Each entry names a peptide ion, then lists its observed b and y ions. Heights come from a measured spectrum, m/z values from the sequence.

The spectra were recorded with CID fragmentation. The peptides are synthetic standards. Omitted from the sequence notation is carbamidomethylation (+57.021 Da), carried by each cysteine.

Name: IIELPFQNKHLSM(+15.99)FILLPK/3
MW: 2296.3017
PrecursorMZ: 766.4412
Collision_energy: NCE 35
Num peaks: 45
227.175 4 b2
244.166 3 y2
356.218 14 b3
357.250 4 y3
439.264 1 y7^2
469.302 5 b4
470.334 3 y4
539.322 2 y9^2
542.313 1 b9^2
566.355 1 b5
583.418 2 y5
607.852 3 y10^2
610.843 11 b10^2
667.385 5 b11^2
710.901 5 b12^2
713.423 2 b6
728.921 7 y12^2
730.486 4 y6
792.950 1 y13^2
841.482 2 b7
857.953 2 b14^2
866.484 4 y14^2
877.522 2 y7
915.011 100 y15^2
955.525 1 b8
964.554 6 y8
971.037 2 b16^2
971.553 30 y16^2
1027.579 18 b17^2
1036.074 69 y17^2
1076.105 1 b18^2
1077.638 2 y9
1083.620 1 b9
1092.616 4 y18^2
1214.697 3 y10
1220.679 1 b10
1333.763 1 b11
1342.792 1 y11
1420.795 1 b12
1456.834 1 y12
1584.893 1 y13
1714.899 1 b14
1731.961 1 y14
1827.983 1 b15
1829.014 1 y15

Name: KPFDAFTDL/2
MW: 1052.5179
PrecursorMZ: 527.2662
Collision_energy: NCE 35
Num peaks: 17
226.155 7 b2
247.129 43 y2
348.177 22 y3
353.682 1 b6^2
373.223 6 b3
404.205 3 b7^2
461.719 89 b8^2
488.250 8 b4
495.245 17 y4
559.287 19 b5
566.282 4 y5
681.309 2 y6
706.356 66 b6
807.404 99 b7
828.377 7 y7
922.430 100 b8
925.430 2 y8

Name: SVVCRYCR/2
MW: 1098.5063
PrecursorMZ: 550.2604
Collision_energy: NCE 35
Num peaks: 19
175.119 36 y1
187.108 55 b2
286.176 20 b3
327.661 13 y4^2
335.150 24 y2
383.189 1 b6^2
407.676 21 y5^2
446.207 5 b4
457.210 62 y6^2
463.205 4 b7^2
498.213 100 y3
506.744 11 y7^2
602.308 44 b5
654.314 10 y4
765.371 33 b6
814.345 14 y5
913.413 10 y6
925.402 90 b7
1012.482 1 y7

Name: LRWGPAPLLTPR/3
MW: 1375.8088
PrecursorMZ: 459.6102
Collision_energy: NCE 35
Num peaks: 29
175.119 1 y1
187.113 1 y3^2
243.655 3 y4^2
257.150 1 b4^2
270.192 1 b2
272.172 4 y2
300.197 1 y5^2
305.677 2 b5^2
341.195 34 b6^2
348.724 100 y6^2
373.219 30 y3
384.242 1 y7^2
389.722 35 b7^2
432.769 18 y8^2
446.264 57 b8^2
456.272 1 b3
486.303 37 y4
502.806 33 b9^2
513.293 1 b4
553.329 5 b10^2
554.319 4 y10^2
599.388 11 y5
610.346 1 b5
632.370 1 y11^2
681.383 52 b6
696.440 16 y6
767.477 1 y7
778.436 1 b7
891.520 3 b8

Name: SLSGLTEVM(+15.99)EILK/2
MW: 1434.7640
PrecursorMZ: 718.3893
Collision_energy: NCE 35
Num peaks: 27
201.123 1 b2
260.197 8 y2
288.155 4 b3
345.177 2 b4
373.281 5 y3
374.717 1 y6^2
458.261 18 b5
489.762 1 y8^2
502.324 11 y4
546.305 3 y9^2
559.309 7 b6
574.815 3 y10^2
618.331 57 y11^2
649.359 26 y5
674.873 2 y12^2
688.351 9 b7
748.427 33 y6
787.420 6 b8
877.470 39 y7
934.455 5 b9
978.518 100 y8
1063.498 3 b10
1091.602 9 y9
1148.623 15 y10
1176.582 11 b11
1235.655 14 y11
1289.666 11 b12

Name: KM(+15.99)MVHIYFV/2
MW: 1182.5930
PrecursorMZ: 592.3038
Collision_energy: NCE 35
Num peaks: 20
265.155 15 y2
276.138 1 b2
322.156 3 b5^2
378.698 12 b6^2
389.218 1 y6^2
407.178 2 b3
428.218 9 y3
460.230 44 b7^2
506.247 8 b4
528.256 5 y8^2
533.764 100 b8^2
541.302 4 y4
643.305 9 b5
678.361 7 y5
756.390 22 b6
777.429 1 y6
908.470 1 y7
919.453 21 b7
1055.505 5 y8
1066.521 1 b8